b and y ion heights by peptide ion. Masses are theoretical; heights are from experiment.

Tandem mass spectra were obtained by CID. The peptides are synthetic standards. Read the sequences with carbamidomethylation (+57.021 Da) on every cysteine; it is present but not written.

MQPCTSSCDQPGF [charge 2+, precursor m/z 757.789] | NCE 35
ion at 223.108, 0.015 [y2]
ion at 260.106, 0.025 [b2]
ion at 320.160, 0.679 [y3]
ion at 357.159, 0.023 [b3]
ion at 448.219, 0.051 [y4]
ion at 517.190, 0.097 [b4]
ion at 563.246, 0.068 [y5]
ion at 618.237, 0.168 [b5]
ion at 705.269, 0.420 [b6]
ion at 723.277, 0.175 [y6]
ion at 792.302, 0.100 [b7]
ion at 810.309, 0.225 [y7]
ion at 897.341, 0.189 [y8]
ion at 952.332, 0.086 [b8]
ion at 998.388, 0.104 [y9]
ion at 1067.359, 0.057 [b9]
ion at 1158.419, 0.010 [y10]
ion at 1195.418, 1.000 [b10]
ion at 1255.472, 0.046 [y11]
ion at 1383.530, 0.002 [y12]

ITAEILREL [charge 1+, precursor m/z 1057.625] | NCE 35
ion at 415.219, 0.110 [b4]
ion at 417.246, 0.037 [y3]
ion at 528.303, 0.111 [b5]
ion at 530.330, 0.098 [y4]
ion at 641.387, 0.054 [b6]
ion at 643.414, 0.442 [y5]
ion at 772.456, 0.029 [y6]
ion at 797.488, 0.470 [b7]
ion at 843.493, 0.076 [y7]
ion at 926.531, 0.398 [b8]
ion at 944.541, 1.000 [y8]

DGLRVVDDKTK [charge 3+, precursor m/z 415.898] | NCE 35
ion at 147.113, 0.036 [y1]
ion at 173.056, 0.058 [b2]
ion at 188.631, 0.118 [y3^2]
ion at 221.624, 0.017 [b4^2]
ion at 246.145, 1.000 [y4^2]
ion at 248.160, 0.132 [y2]
ion at 271.158, 0.052 [b5^2]
ion at 286.140, 0.035 [b3]
ion at 303.658, 0.106 [y5^2]
ion at 320.692, 0.107 [b6^2]
ion at 353.193, 0.073 [y6^2]
ion at 376.255, 0.102 [y3]
ion at 402.727, 0.019 [y7^2]
ion at 442.241, 0.106 [b4]
ion at 480.777, 0.227 [y8^2]
ion at 491.282, 0.226 [y4]
ion at 499.767, 0.038 [b9^2]
ion at 537.319, 0.316 [y9^2]
ion at 541.309, 0.333 [b5]
ion at 550.291, 0.147 [b10^2]
ion at 565.830, 0.223 [y10^2]
ion at 606.309, 0.768 [y5]
ion at 640.378, 0.177 [b6]
ion at 705.378, 0.060 [y6]
ion at 755.405, 0.391 [b7]
ion at 804.446, 0.007 [y7]
ion at 870.432, 0.031 [b8]
ion at 960.547, 0.001 [y8]
ion at 998.527, 0.002 [b9]

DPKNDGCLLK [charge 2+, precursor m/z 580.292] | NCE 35
ion at 213.087, 0.001 [b2]
ion at 260.197, 0.002 [y2]
ion at 285.630, 0.001 [b5^2]
ion at 341.182, 0.002 [b3]
ion at 353.184, 0.001 [y6^2]
ion at 373.281, 0.001 [y3]
ion at 410.205, 0.001 [y7^2]
ion at 450.698, 0.001 [b8^2]
ion at 455.225, 0.009 [b4]
ion at 474.253, 0.048 [y8^2]
ion at 507.240, 0.002 [b9^2]
ion at 522.779, 1.000 [y9^2]
ion at 533.312, 0.001 [y4]
ion at 570.252, 0.007 [b5]
ion at 590.333, 0.015 [y5]
ion at 627.273, 0.001 [b6]
ion at 705.360, 0.005 [y6]
ion at 787.304, 0.001 [b7]
ion at 819.403, 0.026 [y7]
ion at 900.388, 0.003 [b8]
ion at 947.498, 0.002 [y8]
ion at 1013.472, 0.005 [b9]

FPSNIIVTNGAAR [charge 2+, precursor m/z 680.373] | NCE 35
ion at 245.128, 0.025 [b2]
ion at 246.156, 0.015 [y2]
ion at 295.156, 0.001 [y6^2]
ion at 317.193, 0.006 [y3]
ion at 332.160, 0.021 [b3]
ion at 374.215, 0.049 [y4]
ion at 401.233, 0.019 [y8^2]
ion at 446.203, 0.056 [b4]
ion at 457.775, 0.004 [y9^2]
ion at 488.258, 0.105 [y5]
ion at 558.312, 0.011 [y11^2]
ion at 559.287, 0.243 [b5]
ion at 589.305, 0.374 [y6]
ion at 606.838, 0.248 [y12^2]
ion at 672.372, 0.148 [b6]
ion at 688.374, 0.452 [y7]
ion at 771.440, 0.077 [b7]
ion at 801.458, 1.000 [y8]
ion at 872.488, 0.011 [b8]
ion at 914.542, 0.158 [y9]
ion at 986.531, 0.009 [b9]
ion at 1028.585, 0.092 [y10]
ion at 1043.552, 0.003 [b10]
ion at 1114.589, 0.009 [b11]
ion at 1115.617, 0.163 [y11]
ion at 1185.626, 0.007 [b12]
ion at 1212.670, 0.010 [y12]

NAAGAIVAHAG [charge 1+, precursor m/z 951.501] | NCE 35
ion at 284.135, 0.017 [y3]
ion at 314.146, 0.002 [b4]
ion at 355.172, 0.051 [y4]
ion at 385.183, 0.011 [b5]
ion at 454.241, 0.072 [y5]
ion at 498.267, 0.026 [b6]
ion at 567.325, 0.033 [y6]
ion at 597.336, 0.047 [b7]
ion at 638.362, 0.016 [y7]
ion at 668.373, 0.064 [b8]
ion at 695.383, 0.051 [y8]
ion at 766.421, 0.061 [y9]
ion at 805.432, 0.510 [b9]
ion at 837.458, 0.024 [y10]
ion at 876.469, 1.000 [b10]

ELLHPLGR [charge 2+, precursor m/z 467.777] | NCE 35
ion at 175.119, 0.013 [y1]
ion at 221.642, 0.014 [y4^2]
ion at 232.140, 0.034 [y2]
ion at 243.134, 0.099 [b2]
ion at 247.142, 0.004 [b4^2]
ion at 290.172, 0.258 [y5^2]
ion at 345.224, 0.026 [y3]
ion at 346.714, 0.201 [y6^2]
ion at 352.211, 0.002 [b6^2]
ion at 356.218, 0.023 [b3]
ion at 403.256, 0.147 [y7^2]
ion at 442.277, 1.000 [y4]
ion at 493.277, 0.230 [b4]
ion at 579.336, 0.290 [y5]
ion at 590.330, 0.005 [b5]
ion at 692.420, 0.105 [y6]
ion at 703.414, 0.016 [b6]
ion at 760.435, 0.008 [b7]
ion at 805.504, 0.037 [y7]

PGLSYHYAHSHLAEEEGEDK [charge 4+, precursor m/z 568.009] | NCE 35
ion at 196.095, 0.002 [y3^2]
ion at 224.606, 0.001 [y4^2]
ion at 262.140, 0.287 [y2]
ion at 268.166, 0.048 [b3]
ion at 289.127, 0.009 [y5^2]
ion at 328.164, 0.262 [b6^2]
ion at 353.648, 0.008 [y6^2]
ion at 355.198, 0.040 [b4]
ion at 386.175, 0.016 [y10^3]
ion at 391.182, 0.043 [y3]
ion at 409.695, 0.188 [b7^2]
ion at 415.186, 0.009 [y11^3]
ion at 417.528, 0.349 [b11^3]
ion at 418.169, 0.225 [y7^2]
ion at 445.214, 0.063 [b8^2]
ion at 448.204, 0.237 [y4]
ion at 453.688, 0.040 [y8^2]
ion at 455.223, 0.771 [b12^3]
ion at 460.872, 0.033 [y12^3]
ion at 484.551, 0.024 [y13^3]
ion at 510.230, 0.166 [y9^2]
ion at 513.743, 0.150 [b9^2]
ion at 518.261, 0.092 [b5]
ion at 538.906, 0.115 [y14^3]
ion at 557.259, 0.243 [b10^2]
ion at 577.246, 0.185 [y5]
ion at 578.759, 0.096 [y10^2]
ion at 584.592, 0.086 [y15^3]
ion at 607.945, 0.345 [b16^3]
ion at 622.276, 0.113 [y11^2]
ion at 625.789, 0.862 [b11^2]
ion at 626.952, 0.438 [b17^3]
ion at 638.947, 0.082 [y16^3]
ion at 655.320, 0.204 [b6]
ion at 682.331, 0.248 [b12^2]
ion at 690.805, 0.137 [y12^2]
ion at 705.652, 0.166 [y18^3]
ion at 706.289, 0.712 [y6]
ion at 708.308, 0.222 [b19^3]
ion at 717.849, 0.230 [b13^2]
ion at 724.659, 1.000 [y19^3]
ion at 726.323, 0.454 [y13^2]
ion at 782.371, 0.174 [b14^2]
ion at 807.855, 0.609 [y14^2]
ion at 818.383, 0.070 [b7]
ion at 835.332, 0.477 [y7]
ion at 846.892, 0.175 [b15^2]
ion at 876.385, 0.060 [y15^2]
ion at 889.420, 0.040 [b8]
ion at 906.369, 0.600 [y8]
ion at 911.413, 0.156 [b16^2]
ion at 939.924, 0.229 [b17^2]
ion at 957.916, 0.028 [y16^2]
ion at 1001.432, 0.045 [y17^2]
ion at 1004.445, 0.029 [b18^2]
ion at 1019.453, 0.124 [y9]
ion at 1026.479, 0.015 [b9]
ion at 1061.959, 0.005 [b19^2]
ion at 1086.485, 0.003 [y19^2]
ion at 1113.511, 0.031 [b10]
ion at 1156.512, 0.018 [y10]
ion at 1243.544, 0.023 [y11]
ion at 1250.570, 0.003 [b11]
ion at 1363.654, 0.003 [b12]
ion at 1380.603, 0.002 [y12]
ion at 1434.691, 0.001 [b13]
ion at 1451.640, 0.003 [y13]